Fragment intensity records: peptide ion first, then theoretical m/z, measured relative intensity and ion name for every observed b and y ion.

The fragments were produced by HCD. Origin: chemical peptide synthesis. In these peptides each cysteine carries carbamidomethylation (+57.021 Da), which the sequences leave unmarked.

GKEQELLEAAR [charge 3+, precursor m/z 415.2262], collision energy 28
mz:175.119; intensity:15; ann:y1
mz:186.124; intensity:6; ann:b2
mz:246.156; intensity:9; ann:y2
mz:280.164; intensity:5; ann:y5^2
mz:286.637; intensity:2; ann:b5^2
mz:315.166; intensity:3; ann:b3
mz:317.193; intensity:40; ann:y3
mz:343.179; intensity:3; ann:b6^2
mz:443.225; intensity:5; ann:b4
mz:446.236; intensity:100; ann:y4
mz:559.320; intensity:53; ann:y5
mz:572.267; intensity:24; ann:b5
mz:672.404; intensity:4; ann:y6
mz:685.352; intensity:27; ann:b6
mz:798.436; intensity:4; ann:b7

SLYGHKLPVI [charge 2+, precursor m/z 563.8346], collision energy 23
mz:132.102; intensity:8; ann:y1
mz:201.123; intensity:16; ann:b2
mz:328.223; intensity:26; ann:y3
mz:353.734; intensity:2; ann:y6^2
mz:364.187; intensity:5; ann:b3
mz:382.245; intensity:5; ann:y7^2
mz:400.227; intensity:2; ann:b7^2
mz:421.208; intensity:2; ann:b4
mz:441.307; intensity:2; ann:y4
mz:448.753; intensity:18; ann:b8^2
mz:463.777; intensity:48; ann:y8^2
mz:498.287; intensity:100; ann:b9^2
mz:520.319; intensity:4; ann:y9^2
mz:558.267; intensity:5; ann:b5
mz:569.402; intensity:7; ann:y5
mz:686.362; intensity:6; ann:b6
mz:706.461; intensity:5; ann:y6
mz:763.482; intensity:14; ann:y7
mz:799.446; intensity:37; ann:b7
mz:926.546; intensity:15; ann:y8
mz:995.567; intensity:10; ann:b9

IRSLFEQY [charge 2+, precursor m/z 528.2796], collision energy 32
mz:182.081; intensity:52; ann:y1
mz:270.192; intensity:7; ann:b2
mz:309.192; intensity:2; ann:b5^2
mz:310.140; intensity:5; ann:y2
mz:357.224; intensity:4; ann:b3
mz:373.713; intensity:5; ann:b6^2
mz:470.309; intensity:36; ann:b4
mz:617.377; intensity:87; ann:b5
mz:746.420; intensity:100; ann:b6
mz:874.478; intensity:46; ann:b7

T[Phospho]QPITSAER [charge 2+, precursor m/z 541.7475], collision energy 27
mz:175.119; intensity:2; ann:y1
mz:310.080; intensity:3; ann:b2
mz:375.199; intensity:1; ann:y3
mz:387.211; intensity:49; ann:y7^2
mz:451.241; intensity:2; ann:y8^2
mz:462.231; intensity:4; ann:y4
mz:563.278; intensity:12; ann:y5
mz:676.362; intensity:10; ann:y6
mz:773.415; intensity:100; ann:y7
mz:901.474; intensity:4; ann:y8

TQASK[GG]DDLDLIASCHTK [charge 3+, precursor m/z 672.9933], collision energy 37
mz:147.113; intensity:19; ann:y1
mz:230.114; intensity:53; ann:b2
mz:248.160; intensity:13; ann:y2
mz:301.151; intensity:15; ann:b3
mz:385.219; intensity:24; ann:y3
mz:545.250; intensity:14; ann:y4
mz:630.321; intensity:6; ann:b5
mz:632.282; intensity:34; ann:y5
mz:703.319; intensity:100; ann:y6
mz:745.348; intensity:7; ann:b6
mz:816.403; intensity:50; ann:y7
mz:860.374; intensity:17; ann:b7
mz:929.487; intensity:20; ann:y8
mz:1044.514; intensity:13; ann:y9
mz:1088.485; intensity:10; ann:b9

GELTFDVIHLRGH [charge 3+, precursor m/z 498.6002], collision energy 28
mz:156.077; intensity:4; ann:y1
mz:187.071; intensity:53; ann:b2
mz:213.098; intensity:4; ann:y2
mz:300.155; intensity:9; ann:b3
mz:310.175; intensity:5; ann:y5^2
mz:366.717; intensity:3; ann:y6^2
mz:369.199; intensity:6; ann:y3
mz:401.203; intensity:5; ann:b4
mz:416.251; intensity:10; ann:y7^2
mz:473.764; intensity:19; ann:y8^2
mz:482.283; intensity:10; ann:y4
mz:547.299; intensity:59; ann:y9^2
mz:597.823; intensity:100; ann:y10^2
mz:619.342; intensity:19; ann:y5
mz:654.365; intensity:72; ann:y11^2
mz:732.426; intensity:9; ann:y6
mz:831.495; intensity:2; ann:y7
mz:946.522; intensity:3; ann:y8
mz:1093.590; intensity:1; ann:y9

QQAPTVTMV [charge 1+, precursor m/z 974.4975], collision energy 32
mz:249.127; intensity:16; ann:y2
mz:257.124; intensity:44; ann:b2
mz:328.162; intensity:68; ann:b3
mz:350.174; intensity:14; ann:y3
mz:449.243; intensity:7; ann:y4
mz:526.262; intensity:6; ann:b5
mz:625.330; intensity:22; ann:b6
mz:647.343; intensity:100; ann:y6
mz:718.380; intensity:27; ann:y7
mz:726.378; intensity:11; ann:b7
mz:857.419; intensity:8; ann:b8

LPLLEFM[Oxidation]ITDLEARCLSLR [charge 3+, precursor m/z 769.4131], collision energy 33
mz:175.119; intensity:13; ann:y1
mz:211.144; intensity:95; ann:b2
mz:324.228; intensity:60; ann:b3
mz:375.235; intensity:1; ann:y3
mz:437.312; intensity:11; ann:b4
mz:438.248; intensity:20; ann:y7^2
mz:502.769; intensity:3; ann:y8^2
mz:559.311; intensity:56; ann:y9^2
mz:566.355; intensity:10; ann:b5
mz:616.824; intensity:6; ann:y10^2
mz:648.350; intensity:3; ann:y5
mz:667.348; intensity:21; ann:y11^2
mz:723.890; intensity:26; ann:y12^2
mz:797.408; intensity:25; ann:y13^2
mz:860.459; intensity:6; ann:b7
mz:870.942; intensity:68; ann:y14^2
mz:875.488; intensity:5; ann:y7
mz:935.464; intensity:90; ann:y15^2
mz:992.006; intensity:100; ann:y16^2
mz:1048.548; intensity:54; ann:y17^2
mz:1097.074; intensity:15; ann:y18^2
mz:1117.615; intensity:3; ann:y9

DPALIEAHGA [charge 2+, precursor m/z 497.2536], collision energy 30
mz:213.087; intensity:38; ann:b2
mz:284.124; intensity:100; ann:b3
mz:355.172; intensity:21; ann:y4
mz:397.208; intensity:25; ann:b4
mz:439.740; intensity:24; ann:y9^2
mz:484.215; intensity:31; ann:y5
mz:510.292; intensity:3; ann:b5
mz:597.299; intensity:77; ann:y6
mz:639.335; intensity:27; ann:b6
mz:710.372; intensity:44; ann:b7
mz:781.420; intensity:32; ann:y8

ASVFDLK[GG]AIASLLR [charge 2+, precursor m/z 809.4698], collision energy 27
mz:175.119; intensity:20; ann:y1
mz:258.145; intensity:15; ann:b3
mz:288.203; intensity:15; ann:y2
mz:401.287; intensity:9; ann:y3
mz:405.213; intensity:7; ann:b4
mz:488.319; intensity:51; ann:y4
mz:520.240; intensity:21; ann:b5
mz:549.853; intensity:14; ann:y9^2
mz:559.356; intensity:70; ann:y5
mz:607.367; intensity:12; ann:y10^2
mz:633.324; intensity:15; ann:b6
mz:672.440; intensity:47; ann:y6
mz:680.901; intensity:54; ann:y11^2
mz:730.435; intensity:20; ann:y12^2
mz:743.477; intensity:100; ann:y7
mz:773.951; intensity:8; ann:y13^2
mz:875.462; intensity:39; ann:b7
mz:946.499; intensity:16; ann:b8
mz:985.615; intensity:71; ann:y8
mz:1059.583; intensity:31; ann:b9
mz:1098.699; intensity:30; ann:y9
mz:1130.620; intensity:19; ann:b10
mz:1213.726; intensity:49; ann:y10
mz:1217.652; intensity:5; ann:b11
mz:1330.737; intensity:9; ann:b12
mz:1360.795; intensity:21; ann:y11
mz:1443.821; intensity:9; ann:b13

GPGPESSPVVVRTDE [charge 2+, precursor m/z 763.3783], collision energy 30
mz:155.081; intensity:18; ann:b2
mz:212.103; intensity:7; ann:b3
mz:309.156; intensity:3; ann:b4
mz:438.198; intensity:14; ann:b5
mz:457.751; intensity:3; ann:y8^2
mz:520.236; intensity:19; ann:y4
mz:525.230; intensity:9; ann:b6
mz:612.262; intensity:10; ann:b7
mz:619.305; intensity:17; ann:y5
mz:657.830; intensity:42; ann:y12^2
mz:686.341; intensity:11; ann:y13^2
mz:689.852; intensity:14; ann:b14^2
mz:718.373; intensity:16; ann:y6
mz:734.868; intensity:24; ann:y14^2
mz:808.384; intensity:6; ann:b9
mz:817.441; intensity:4; ann:y7
mz:907.452; intensity:4; ann:b10
mz:914.494; intensity:100; ann:y8
mz:1001.526; intensity:36; ann:y9
mz:1006.520; intensity:6; ann:b11
mz:1088.558; intensity:37; ann:y10
mz:1217.601; intensity:7; ann:y11
mz:1314.654; intensity:7; ann:y12
mz:1371.675; intensity:30; ann:y13

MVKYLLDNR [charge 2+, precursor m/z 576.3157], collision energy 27
mz:175.119; intensity:4; ann:y1
mz:231.116; intensity:16; ann:b2
mz:289.162; intensity:51; ann:y2
mz:359.211; intensity:9; ann:b3
mz:404.189; intensity:12; ann:y3
mz:461.261; intensity:96; ann:y7^2
mz:510.795; intensity:16; ann:y8^2
mz:517.273; intensity:27; ann:y4
mz:522.274; intensity:100; ann:b4
mz:630.357; intensity:48; ann:y5
mz:635.359; intensity:9; ann:b5
mz:748.443; intensity:3; ann:b6
mz:793.420; intensity:94; ann:y6
mz:863.470; intensity:13; ann:b7
mz:921.515; intensity:49; ann:y7
mz:1020.584; intensity:6; ann:y8

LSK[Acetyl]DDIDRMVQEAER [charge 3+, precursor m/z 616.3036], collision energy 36
mz:175.119; intensity:17; ann:y1
mz:201.123; intensity:6; ann:b2
mz:304.162; intensity:2; ann:y2
mz:375.199; intensity:10; ann:y3
mz:504.241; intensity:4; ann:y4
mz:509.759; intensity:30; ann:y8^2
mz:567.272; intensity:8; ann:y9^2
mz:623.814; intensity:40; ann:y10^2
mz:632.300; intensity:11; ann:y5
mz:681.328; intensity:46; ann:y11^2
mz:731.368; intensity:7; ann:y6
mz:738.841; intensity:64; ann:y12^2
mz:823.894; intensity:49; ann:y13^2
mz:862.409; intensity:8; ann:y7
mz:867.410; intensity:100; ann:y14^2